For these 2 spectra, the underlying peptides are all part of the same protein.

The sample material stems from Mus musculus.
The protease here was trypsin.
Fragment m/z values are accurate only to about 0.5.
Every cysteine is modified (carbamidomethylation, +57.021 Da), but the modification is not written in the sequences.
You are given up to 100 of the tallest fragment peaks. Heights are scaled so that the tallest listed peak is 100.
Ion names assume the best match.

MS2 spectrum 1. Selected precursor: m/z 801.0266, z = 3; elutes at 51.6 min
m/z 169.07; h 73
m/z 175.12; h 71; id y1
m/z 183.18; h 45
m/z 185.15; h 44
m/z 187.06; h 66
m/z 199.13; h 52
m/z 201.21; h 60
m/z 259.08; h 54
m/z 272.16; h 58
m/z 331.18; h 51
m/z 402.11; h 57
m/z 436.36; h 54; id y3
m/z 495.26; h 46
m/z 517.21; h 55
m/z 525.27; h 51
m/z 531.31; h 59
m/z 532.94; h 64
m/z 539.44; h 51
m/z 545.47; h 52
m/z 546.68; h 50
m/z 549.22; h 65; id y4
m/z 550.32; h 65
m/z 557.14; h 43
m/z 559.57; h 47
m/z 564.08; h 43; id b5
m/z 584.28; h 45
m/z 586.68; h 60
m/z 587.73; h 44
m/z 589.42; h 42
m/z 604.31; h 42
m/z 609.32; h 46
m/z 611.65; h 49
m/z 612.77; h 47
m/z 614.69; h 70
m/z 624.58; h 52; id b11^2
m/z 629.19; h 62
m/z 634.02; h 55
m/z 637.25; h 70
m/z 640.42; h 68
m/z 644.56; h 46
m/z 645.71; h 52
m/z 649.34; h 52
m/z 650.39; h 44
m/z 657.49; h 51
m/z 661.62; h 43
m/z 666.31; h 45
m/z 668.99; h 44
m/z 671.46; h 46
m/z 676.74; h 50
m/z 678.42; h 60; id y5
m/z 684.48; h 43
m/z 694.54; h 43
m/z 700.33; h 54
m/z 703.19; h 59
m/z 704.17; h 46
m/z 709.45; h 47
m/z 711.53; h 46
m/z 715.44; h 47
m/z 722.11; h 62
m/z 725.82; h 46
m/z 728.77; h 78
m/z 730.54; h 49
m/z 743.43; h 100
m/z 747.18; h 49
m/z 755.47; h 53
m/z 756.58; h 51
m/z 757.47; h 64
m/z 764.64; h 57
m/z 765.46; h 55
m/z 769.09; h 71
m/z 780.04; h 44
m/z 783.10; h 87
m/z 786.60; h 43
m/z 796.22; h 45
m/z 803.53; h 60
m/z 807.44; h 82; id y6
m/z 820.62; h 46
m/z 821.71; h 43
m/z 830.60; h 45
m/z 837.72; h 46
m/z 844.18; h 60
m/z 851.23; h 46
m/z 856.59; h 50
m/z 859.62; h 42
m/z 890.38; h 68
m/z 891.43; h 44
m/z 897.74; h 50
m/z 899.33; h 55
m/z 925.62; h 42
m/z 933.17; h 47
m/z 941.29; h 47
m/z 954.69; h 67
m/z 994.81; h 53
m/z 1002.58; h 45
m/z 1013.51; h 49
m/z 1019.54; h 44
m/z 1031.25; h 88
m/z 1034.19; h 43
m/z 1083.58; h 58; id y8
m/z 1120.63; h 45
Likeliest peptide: EM[+15.9949]DTARTPLSEAEFEEIM[+15.9949]NR
Reliability: almost certain, 99%

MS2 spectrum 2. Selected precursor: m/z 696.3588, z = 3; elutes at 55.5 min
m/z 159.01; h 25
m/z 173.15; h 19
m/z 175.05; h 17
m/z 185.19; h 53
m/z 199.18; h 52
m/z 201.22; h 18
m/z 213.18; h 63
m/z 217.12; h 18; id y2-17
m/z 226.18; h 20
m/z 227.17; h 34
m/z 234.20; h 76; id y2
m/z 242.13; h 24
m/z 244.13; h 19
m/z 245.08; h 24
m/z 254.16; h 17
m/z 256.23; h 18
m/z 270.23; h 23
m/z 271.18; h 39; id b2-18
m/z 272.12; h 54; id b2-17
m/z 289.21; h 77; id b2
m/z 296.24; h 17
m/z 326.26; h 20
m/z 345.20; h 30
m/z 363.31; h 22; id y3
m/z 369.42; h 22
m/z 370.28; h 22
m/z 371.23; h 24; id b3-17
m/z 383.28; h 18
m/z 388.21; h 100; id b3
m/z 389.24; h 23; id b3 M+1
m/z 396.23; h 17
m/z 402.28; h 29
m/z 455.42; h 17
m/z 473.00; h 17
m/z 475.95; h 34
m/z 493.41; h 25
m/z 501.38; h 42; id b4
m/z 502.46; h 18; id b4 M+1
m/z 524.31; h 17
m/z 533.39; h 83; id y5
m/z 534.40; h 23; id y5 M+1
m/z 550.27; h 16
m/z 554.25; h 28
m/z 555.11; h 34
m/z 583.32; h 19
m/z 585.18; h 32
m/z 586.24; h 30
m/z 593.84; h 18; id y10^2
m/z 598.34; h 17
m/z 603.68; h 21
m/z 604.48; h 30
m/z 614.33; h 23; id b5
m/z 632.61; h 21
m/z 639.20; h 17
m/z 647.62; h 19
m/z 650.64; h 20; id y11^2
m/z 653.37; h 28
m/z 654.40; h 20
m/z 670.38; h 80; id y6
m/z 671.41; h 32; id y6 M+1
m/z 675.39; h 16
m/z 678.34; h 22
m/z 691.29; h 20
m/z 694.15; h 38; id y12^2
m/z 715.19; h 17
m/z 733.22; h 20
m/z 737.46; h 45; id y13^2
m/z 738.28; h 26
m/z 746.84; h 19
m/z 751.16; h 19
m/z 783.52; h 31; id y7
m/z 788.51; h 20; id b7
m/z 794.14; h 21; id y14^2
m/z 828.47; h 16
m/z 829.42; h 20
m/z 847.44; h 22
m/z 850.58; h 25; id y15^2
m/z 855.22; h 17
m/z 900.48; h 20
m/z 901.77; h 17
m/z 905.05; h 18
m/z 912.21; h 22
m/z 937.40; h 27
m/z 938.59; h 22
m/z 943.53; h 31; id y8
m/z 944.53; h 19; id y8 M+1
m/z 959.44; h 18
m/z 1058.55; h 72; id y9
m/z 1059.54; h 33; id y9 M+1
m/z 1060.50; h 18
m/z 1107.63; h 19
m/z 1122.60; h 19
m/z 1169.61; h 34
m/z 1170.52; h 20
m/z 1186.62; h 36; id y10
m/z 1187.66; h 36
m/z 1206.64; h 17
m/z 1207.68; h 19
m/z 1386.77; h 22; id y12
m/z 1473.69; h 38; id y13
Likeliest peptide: CKVLISSLQDCLHGIESK
Reliability: almost certain, 99%

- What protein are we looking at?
  Cleavage and polyadenylation specificity factor subunit 6 (Cpsf6, Q6NVF9).

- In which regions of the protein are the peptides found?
  EMDTARTPLSEAEFEEIMNR (401-420), CKVLISSLQDCLHGIESK (466-483).

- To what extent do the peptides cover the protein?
  Covered: 38 of 551 residues = 7%.